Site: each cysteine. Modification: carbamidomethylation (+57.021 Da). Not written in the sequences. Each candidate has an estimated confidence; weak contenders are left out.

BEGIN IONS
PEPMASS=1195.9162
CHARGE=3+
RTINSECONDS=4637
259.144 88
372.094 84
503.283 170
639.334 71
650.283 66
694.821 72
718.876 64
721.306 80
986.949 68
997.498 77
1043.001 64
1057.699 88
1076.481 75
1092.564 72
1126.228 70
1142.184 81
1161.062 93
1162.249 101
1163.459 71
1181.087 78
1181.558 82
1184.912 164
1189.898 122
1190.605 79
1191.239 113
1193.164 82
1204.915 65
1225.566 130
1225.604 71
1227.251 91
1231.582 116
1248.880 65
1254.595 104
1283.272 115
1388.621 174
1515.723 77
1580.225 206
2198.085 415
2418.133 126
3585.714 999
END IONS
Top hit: LSGAVPETNPLTNAAFNNCIIYGSSTNEFNLEK
Match confidence: 0.60
Peak assignments: 503.283: y4, 1225.566: y11, 1388.621: y12, 694.821: y12(2+), 2198.085: b21, 2418.133: b23, 1189.898: prec-H2O(3+), 3585.714: prec

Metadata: Sample origin: Flavobacterium johnsoniae. The sample: medium: CYE medium. Proteins were digested with trypsin. Which instrument? timsTOF Pro.